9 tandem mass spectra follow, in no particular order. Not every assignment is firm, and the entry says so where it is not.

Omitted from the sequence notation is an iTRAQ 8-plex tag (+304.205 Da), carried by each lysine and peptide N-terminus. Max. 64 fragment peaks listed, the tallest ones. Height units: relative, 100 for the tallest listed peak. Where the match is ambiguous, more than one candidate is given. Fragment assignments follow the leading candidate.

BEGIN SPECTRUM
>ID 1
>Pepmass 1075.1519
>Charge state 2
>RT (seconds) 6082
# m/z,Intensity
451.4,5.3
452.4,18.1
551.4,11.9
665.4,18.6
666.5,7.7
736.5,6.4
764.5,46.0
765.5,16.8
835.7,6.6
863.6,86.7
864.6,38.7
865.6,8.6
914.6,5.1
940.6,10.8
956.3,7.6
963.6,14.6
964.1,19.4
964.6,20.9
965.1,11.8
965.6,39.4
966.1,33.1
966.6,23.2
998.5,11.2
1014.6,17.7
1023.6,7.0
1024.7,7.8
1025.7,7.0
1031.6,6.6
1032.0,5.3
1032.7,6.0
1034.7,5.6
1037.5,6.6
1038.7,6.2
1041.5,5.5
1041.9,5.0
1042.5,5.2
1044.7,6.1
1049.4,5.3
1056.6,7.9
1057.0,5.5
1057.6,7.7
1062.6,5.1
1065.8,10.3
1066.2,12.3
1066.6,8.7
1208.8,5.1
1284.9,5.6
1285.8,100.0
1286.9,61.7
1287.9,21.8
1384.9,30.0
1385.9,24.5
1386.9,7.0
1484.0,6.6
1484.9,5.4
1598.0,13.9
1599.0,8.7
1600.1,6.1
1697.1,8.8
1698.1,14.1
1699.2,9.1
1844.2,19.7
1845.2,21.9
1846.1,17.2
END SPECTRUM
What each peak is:
451.4	y1 +K
940.6	y3 +GK
1285.8	y6 +PTF
1384.9	y7 +V
1484.0	y8 +V
1598.0	y9 +N
1697.1	y10 +V
452.4	b1 +F
551.4	b2 +V
665.4	b3 +N
764.5	b4 +V
863.6	b5 +V
1208.8	b8 +PTF
1698.1	b10 +GK
1044.7	b7-17
736.5	a4
1065.8	precursor-18^2+
666.5	b3 iso1
765.5	b4 iso1
864.6	b5 iso1
1286.9	y6 iso1
1385.9	y7 iso1
1484.9	y8 iso1
1599.0	y9 iso1
1699.2	b10 iso1
Best hit: FVNVVPTFGKK via the M+1 peak
Probability correct: 65%
Close rivals: FVN[Deamidated]VVPTFGKK (confidence 15%)
A deamidated peptide is hard to tell from a heavier isotope of the unmodified one.

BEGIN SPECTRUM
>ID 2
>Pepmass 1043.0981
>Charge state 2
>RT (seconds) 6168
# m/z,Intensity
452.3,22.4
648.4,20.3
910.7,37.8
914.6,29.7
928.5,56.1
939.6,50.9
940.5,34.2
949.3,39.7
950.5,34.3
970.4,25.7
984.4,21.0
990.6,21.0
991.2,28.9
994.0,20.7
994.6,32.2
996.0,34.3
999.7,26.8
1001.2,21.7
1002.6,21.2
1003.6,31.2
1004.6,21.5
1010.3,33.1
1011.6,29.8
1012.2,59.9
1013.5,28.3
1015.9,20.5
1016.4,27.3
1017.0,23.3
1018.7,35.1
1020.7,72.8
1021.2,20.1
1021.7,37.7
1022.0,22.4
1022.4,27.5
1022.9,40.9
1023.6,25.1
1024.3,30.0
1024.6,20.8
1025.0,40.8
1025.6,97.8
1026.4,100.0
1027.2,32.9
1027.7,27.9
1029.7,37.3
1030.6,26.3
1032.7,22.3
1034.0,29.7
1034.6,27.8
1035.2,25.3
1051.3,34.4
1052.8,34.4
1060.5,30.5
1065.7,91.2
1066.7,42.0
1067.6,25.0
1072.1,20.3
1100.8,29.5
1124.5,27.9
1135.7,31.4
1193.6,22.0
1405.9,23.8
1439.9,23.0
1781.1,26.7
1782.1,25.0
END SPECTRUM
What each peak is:
1020.7	y6
1135.7	y7 +N[Deamidated]
452.3	b1 +F
1065.7	b6
1193.6	b7 +Q
1405.9	b9 +VL
1002.6	y6-18
1034.0	precursor-18^2+
1066.7	b6 iso1
Best hit: FLEQQN[Deamidated]QVLQTK
Probability correct: 30%
Close rivals: -

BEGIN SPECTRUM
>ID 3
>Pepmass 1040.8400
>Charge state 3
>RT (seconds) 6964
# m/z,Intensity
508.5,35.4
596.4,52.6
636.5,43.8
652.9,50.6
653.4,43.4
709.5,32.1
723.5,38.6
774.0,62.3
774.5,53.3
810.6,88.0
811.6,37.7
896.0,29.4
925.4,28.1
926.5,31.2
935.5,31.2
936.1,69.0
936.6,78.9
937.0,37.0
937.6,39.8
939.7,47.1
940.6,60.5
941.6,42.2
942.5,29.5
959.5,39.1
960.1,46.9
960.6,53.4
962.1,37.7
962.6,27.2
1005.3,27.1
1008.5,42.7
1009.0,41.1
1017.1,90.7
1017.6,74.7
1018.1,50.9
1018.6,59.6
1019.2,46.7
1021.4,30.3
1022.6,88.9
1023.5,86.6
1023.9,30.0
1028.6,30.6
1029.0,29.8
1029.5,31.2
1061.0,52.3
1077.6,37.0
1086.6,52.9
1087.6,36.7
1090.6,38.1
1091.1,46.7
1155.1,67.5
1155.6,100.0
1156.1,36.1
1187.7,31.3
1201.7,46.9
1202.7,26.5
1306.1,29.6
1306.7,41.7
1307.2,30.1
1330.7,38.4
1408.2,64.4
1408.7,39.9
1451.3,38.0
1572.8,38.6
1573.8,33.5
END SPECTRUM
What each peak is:
508.5	y2 +GK
636.5	y4 +GA
723.5	y5 +S
810.6	y6 +S
939.7	y7 +E
1086.6	y8 +F
1201.7	y9 +D
1330.7	y10 +E
1090.6	y18^2+
940.6	b5
1077.6	b6 +H
596.4	b7^2+ +N
652.9	b8^2+ +L
709.5	b9^2+ +L
774.0	b10^2+ +E
960.1	b14^2+
1017.6	b15^2+ +D
1155.6	b17^2+ +FE
1306.7	b21^2+
811.6	y6 iso1
941.6	b5 iso1
1087.6	y8 iso1
1202.7	y9 iso1
Best hit: EIETYHNLLEGGQ[Deamidated]EDFESSGAGK via the M+1 peak
Probability correct: 45%
Close rivals: EIETYHN[Deamidated]LLEGGQEDFESSGAGK via the M+1 peak (confidence 35%); EIETYHN[Deamidated]LLEGGQ[Deamidated]EDFESSGAGK (confidence 5%)
A deamidated peptide is hard to tell from a heavier isotope of the unmodified one.

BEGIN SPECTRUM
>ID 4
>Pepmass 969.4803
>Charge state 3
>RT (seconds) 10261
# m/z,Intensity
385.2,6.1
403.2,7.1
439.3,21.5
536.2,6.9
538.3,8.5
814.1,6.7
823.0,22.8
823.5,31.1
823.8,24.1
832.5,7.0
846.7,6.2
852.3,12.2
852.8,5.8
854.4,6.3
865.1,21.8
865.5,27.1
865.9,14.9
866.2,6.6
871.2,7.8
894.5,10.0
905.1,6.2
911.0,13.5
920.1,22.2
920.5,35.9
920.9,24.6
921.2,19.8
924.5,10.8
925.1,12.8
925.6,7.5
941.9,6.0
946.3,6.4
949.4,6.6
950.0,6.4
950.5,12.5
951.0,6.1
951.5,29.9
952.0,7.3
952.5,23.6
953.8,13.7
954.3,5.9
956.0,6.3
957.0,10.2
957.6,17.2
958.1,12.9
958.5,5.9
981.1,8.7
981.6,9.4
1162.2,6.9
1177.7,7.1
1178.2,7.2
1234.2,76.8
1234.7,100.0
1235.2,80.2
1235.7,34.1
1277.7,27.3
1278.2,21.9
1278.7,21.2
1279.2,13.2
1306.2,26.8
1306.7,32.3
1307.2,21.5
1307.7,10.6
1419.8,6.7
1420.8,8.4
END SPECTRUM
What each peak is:
439.3	y4
1419.8	y12
832.5	b5
1177.7	b19^2+
1234.2	b20^2+ +I
1277.7	b21^2+ +S
1306.2	b22^2+ +G
951.5	b15^2+ or y17-18^2+
Best hit: GVEIEGPLSAQTNWDIAHMISGFE via the M+1 peak
Probability correct: 15%
Close rivals: GVEIEGPLSAQTN[Deamidated]WDIAHMISGFE (confidence 10%); GVEIEGPLSAQ[Deamidated]TNWDIAHMISGFE (confidence 5%)

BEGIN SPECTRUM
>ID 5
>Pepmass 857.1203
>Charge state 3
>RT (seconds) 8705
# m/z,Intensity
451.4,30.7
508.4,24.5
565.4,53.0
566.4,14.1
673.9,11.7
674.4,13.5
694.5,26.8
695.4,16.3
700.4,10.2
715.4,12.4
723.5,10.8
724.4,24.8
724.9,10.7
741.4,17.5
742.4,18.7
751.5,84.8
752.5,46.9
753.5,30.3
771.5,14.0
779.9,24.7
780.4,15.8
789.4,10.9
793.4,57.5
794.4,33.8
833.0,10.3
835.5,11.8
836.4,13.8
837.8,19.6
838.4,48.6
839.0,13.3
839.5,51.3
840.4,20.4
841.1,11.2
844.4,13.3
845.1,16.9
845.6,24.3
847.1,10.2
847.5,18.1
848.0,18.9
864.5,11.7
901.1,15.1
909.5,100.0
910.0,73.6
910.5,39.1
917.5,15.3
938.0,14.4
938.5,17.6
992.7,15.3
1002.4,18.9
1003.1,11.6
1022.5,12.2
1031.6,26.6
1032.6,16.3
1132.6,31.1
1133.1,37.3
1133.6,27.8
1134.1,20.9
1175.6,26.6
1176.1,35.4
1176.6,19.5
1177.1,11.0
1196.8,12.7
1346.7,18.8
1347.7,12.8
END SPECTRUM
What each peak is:
451.4	y1 +K
508.4	y2 +G
565.4	y3 +G
694.5	y4 +E
751.5	y5 +G
864.5	y6 +L
992.7	y7 +Q
1346.7	b9
673.9	b9^2+
724.4	b10^2+ +T
909.5	b13^2+ +EQL
938.0	b14^2+ +G
847.5	y6-17
771.5	b4-18
715.4	b10-18^2+
779.9	b11-18^2+
566.4	y3 iso1
752.5	y5 iso1
1347.7	b9 iso1
Best hit: NLQEEISDLTEQLGEGGK via the M+1 peak
Probability correct: 55%
Close rivals: N[Deamidated]LQEEISDLTEQLGEGGK (confidence 20%); NLQ[Deamidated]EEISDLTEQLGEGGK (confidence 10%)

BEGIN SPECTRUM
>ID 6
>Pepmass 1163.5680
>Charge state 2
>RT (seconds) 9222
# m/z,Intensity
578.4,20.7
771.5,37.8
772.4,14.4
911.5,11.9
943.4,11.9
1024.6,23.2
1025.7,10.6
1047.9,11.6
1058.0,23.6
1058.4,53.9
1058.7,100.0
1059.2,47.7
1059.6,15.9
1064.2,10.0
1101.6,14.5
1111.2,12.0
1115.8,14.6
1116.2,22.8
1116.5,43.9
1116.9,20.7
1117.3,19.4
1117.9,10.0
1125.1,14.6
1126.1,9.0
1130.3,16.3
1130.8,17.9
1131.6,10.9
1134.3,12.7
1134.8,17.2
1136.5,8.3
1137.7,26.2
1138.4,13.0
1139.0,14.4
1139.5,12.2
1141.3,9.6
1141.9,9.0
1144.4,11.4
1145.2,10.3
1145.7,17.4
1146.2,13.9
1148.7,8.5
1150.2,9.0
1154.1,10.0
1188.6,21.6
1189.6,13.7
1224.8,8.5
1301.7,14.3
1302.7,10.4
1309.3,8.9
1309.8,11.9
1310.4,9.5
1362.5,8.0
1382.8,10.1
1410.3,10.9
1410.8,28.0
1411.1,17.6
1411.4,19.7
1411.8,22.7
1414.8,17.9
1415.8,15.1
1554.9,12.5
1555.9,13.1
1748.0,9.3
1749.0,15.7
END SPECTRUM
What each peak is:
771.5	y6
943.4	y8 +GD
1101.6	y10 +SA
1188.6	y11 +S
1301.7	y12 +L
1414.8	y13 +L
1748.0	y16 +FSV
578.4	b3 +GTD
911.5	b6 +FSV
1024.6	b7 +L
1137.7	b8 +L
1224.8	b9 +S
1382.8	b11 +SA
1554.9	b13 +GD
1154.1	precursor-18^2+
772.4	y6 iso1
1025.7	b7 iso1
1189.6	y11 iso1
1302.7	y12 iso1
1415.8	y13 iso1
1555.9	b13 iso1
Best hit: GTDFSVLLSSAGDSFSQFR via the M+1 peak
Probability correct: 85%
Close rivals: -
Chemical formula: C96[13C]7H157N26[15N]O34
Explained intensity: 29%

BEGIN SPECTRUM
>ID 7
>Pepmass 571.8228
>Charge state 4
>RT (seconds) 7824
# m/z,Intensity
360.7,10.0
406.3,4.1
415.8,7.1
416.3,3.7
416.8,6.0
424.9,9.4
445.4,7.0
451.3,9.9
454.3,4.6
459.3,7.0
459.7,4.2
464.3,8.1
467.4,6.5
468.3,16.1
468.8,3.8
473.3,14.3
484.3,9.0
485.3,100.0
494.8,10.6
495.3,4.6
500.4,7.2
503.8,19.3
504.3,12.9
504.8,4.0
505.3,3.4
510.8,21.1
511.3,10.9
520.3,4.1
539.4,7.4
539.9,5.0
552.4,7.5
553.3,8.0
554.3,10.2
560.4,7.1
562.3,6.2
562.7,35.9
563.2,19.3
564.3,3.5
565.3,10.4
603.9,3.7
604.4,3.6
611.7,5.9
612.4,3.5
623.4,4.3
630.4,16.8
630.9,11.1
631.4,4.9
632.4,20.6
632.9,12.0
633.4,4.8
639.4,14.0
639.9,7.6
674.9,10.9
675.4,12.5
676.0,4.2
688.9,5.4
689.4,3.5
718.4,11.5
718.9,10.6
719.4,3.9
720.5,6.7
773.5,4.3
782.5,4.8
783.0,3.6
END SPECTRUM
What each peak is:
451.3	y1 +K
552.4	y2 +T
720.5	y4 +PA
360.7	y4^2+
424.9	y5^2+ +Q
468.3	y6^2+ +S
503.8	y7^2+ +A
632.4	y10^2+ +GSL
406.3	b1 +T
639.4	b10^2+
674.9	b11^2+ +A
718.4	b12^2+ +S
485.3	b2-18
Best hit: TPIGSFLGSLASQPATK via the M+1 peak
Probability correct: 80%
Close rivals: -

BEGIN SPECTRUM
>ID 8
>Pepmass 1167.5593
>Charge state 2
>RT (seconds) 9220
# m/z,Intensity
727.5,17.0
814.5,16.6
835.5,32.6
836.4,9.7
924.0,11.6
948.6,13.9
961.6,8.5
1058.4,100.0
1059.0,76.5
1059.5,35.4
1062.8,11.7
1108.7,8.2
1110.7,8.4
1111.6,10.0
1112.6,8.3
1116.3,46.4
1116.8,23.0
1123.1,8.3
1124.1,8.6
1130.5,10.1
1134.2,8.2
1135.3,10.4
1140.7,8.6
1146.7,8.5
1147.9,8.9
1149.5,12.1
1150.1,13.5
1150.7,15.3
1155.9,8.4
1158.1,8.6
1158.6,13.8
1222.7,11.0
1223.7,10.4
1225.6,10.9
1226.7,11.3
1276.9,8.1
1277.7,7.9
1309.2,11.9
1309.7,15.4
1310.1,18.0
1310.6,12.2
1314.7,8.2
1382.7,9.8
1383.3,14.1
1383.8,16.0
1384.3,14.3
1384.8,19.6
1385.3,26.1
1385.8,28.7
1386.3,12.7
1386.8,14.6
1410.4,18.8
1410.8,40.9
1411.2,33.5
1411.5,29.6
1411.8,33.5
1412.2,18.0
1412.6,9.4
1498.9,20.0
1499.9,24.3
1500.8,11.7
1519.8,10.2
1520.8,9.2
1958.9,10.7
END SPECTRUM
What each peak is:
727.5	y6
814.5	y7 +S
961.6	y8 +F
1108.7	y9 +F
1223.7	y10 +N[Deamidated]
1386.8	y11 +Y
1499.9	y12 +I
1958.9	y16
835.5	b5
948.6	b6 +I
1111.6	b7 +Y
1226.7	b8 +N[Deamidated]
1158.6	precursor-18^2+
836.4	b5 iso1
1112.6	b7 iso1
1500.8	y12 iso1
Best hit: ATENDIYN[Deamidated]FFSPLNPMR
Probability correct: 50%
Close rivals: ATENDIYNFFSPLNPMR via the M+1 peak (confidence 35%)
A deamidated peptide is hard to tell from a heavier isotope of the unmodified one.

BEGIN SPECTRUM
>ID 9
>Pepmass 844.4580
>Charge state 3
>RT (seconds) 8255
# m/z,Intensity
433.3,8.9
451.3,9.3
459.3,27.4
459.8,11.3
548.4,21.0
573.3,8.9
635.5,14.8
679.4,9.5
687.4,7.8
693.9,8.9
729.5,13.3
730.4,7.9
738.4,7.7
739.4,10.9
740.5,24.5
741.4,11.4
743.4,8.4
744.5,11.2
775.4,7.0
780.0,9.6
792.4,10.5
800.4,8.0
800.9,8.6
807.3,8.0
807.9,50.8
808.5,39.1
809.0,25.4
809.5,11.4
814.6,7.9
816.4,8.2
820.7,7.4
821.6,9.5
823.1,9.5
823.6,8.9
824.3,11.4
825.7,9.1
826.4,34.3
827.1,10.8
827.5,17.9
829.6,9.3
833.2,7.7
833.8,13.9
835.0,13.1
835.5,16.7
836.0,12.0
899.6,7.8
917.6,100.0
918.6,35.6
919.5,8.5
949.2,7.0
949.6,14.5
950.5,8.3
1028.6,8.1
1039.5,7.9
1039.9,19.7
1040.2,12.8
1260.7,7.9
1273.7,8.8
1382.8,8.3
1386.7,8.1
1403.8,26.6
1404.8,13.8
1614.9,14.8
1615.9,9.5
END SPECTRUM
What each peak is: none
Best hit: no reliable match

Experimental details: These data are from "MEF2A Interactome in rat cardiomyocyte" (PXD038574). The sample was taken from Rattus norvegicus. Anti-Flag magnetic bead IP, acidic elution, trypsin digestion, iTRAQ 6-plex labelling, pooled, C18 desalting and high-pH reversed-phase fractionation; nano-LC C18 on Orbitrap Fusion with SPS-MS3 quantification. Recorded for this sample: strain: Sprague Dawley; material: primary neonatal cardiomyocytes; treatment: anti-Flag immunoprecipitation; medium: DMEM/F12 with 10% fetal bovine serum; mixed conditions: 3 Flag-MEF2A transfected and 3 non-transfected control IPs. Peptides were generated by digestion with trypsin. Run on Orbitrap Fusion, fragmented with CID. MS2 resolution: low (0.5 m/z tolerance).